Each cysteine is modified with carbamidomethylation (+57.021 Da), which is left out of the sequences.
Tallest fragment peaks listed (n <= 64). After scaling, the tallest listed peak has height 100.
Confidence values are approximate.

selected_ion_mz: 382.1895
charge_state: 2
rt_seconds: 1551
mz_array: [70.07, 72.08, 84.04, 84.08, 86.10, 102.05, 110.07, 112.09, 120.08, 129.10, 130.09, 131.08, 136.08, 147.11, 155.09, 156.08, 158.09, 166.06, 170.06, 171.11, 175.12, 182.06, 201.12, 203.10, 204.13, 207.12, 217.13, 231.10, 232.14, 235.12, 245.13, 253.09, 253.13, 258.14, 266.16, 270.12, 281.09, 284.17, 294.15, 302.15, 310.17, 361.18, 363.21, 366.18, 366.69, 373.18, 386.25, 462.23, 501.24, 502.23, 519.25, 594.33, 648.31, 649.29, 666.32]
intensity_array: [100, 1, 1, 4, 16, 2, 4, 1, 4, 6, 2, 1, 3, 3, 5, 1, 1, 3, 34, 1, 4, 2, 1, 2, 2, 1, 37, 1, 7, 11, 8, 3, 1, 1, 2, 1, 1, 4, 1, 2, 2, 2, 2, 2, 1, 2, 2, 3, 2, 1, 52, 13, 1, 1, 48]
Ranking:
- PFGTEGR - confident, 99%
Modifications: none
Theoretical neutral mass: 762.3661 Da
Precursor mass error: -2.1 ppm
Intensity explained: 66%
Bonds covered: 6 of 6
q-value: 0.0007
Organism: Homo sapiens
Measured neutral mass: 762.364 Da
Residues the ladder does not order: none
Fragment assignments: 175.12 is y1+; 232.14 is y2+; 361.18 is y3+; 462.23 is y4+; 519.25 is y5+; 666.32 is y6+; 245.13 is b2+; 302.15 is b3+; 158.09 is y1-NH3+; 501.24 is y5-H2O+; 502.23 is y5-NH3+; 648.31 is y6-H2O+; 649.29 is y6-NH3+; 217.13 is a2+; 373.18 is precursor-H2O++; 203.10 is TE-CO internal; 231.10 is TE internal; 70.07 is immonium P; 84.04 is immonium E-H2O; 102.05 is immonium E; 112.09 is immonium R-NH3; 120.08 is immonium F

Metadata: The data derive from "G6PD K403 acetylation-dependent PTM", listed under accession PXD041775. The sample is from Homo sapiens. Sample conditions: strain: HEK293T; material: immunoprecipitated Flag-tagged G6PD (gel band); extract: anti-Flag immunoprecipitation, in-gel tryptic digest. Protease used: trypsin. Acquisition: HCD on Q Exactive.